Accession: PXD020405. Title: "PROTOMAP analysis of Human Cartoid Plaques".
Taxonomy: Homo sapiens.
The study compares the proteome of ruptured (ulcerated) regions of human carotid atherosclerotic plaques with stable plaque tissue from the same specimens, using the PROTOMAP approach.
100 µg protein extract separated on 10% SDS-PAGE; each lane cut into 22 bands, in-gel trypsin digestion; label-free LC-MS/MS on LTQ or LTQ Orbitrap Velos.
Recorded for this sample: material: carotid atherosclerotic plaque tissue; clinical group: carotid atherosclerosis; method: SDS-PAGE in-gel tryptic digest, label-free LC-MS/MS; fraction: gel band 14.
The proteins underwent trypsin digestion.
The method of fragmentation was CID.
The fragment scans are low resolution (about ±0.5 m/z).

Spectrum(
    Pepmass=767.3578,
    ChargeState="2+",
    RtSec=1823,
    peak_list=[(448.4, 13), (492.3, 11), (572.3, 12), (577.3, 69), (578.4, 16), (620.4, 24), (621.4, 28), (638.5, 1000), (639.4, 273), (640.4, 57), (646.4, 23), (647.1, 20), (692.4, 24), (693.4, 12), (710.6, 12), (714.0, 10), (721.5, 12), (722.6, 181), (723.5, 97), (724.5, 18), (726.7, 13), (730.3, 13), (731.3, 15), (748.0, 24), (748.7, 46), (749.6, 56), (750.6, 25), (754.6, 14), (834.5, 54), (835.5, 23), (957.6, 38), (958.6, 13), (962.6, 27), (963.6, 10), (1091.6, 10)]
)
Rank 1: LEEAEKAADESE[Carbamidomethyl]R
Conf.: 30%
Other possibilities: LEEAEKAADE[Carbamidomethyl]SER, probability 10%
Precursor neutral mass: 1532.701 Da
Interpreted peaks under the best match:
m/z 448.4: y3
m/z 577.3: y4
m/z 578.4: y4 M+1
m/z 646.4: y11++
m/z 692.4: y5
m/z 693.4: y5 M+1
m/z 834.5: y7
m/z 835.5: y7 M+1
m/z 957.6: b9
m/z 958.6: b9 M+1
m/z 962.6: y8
m/z 963.6: y8 M+1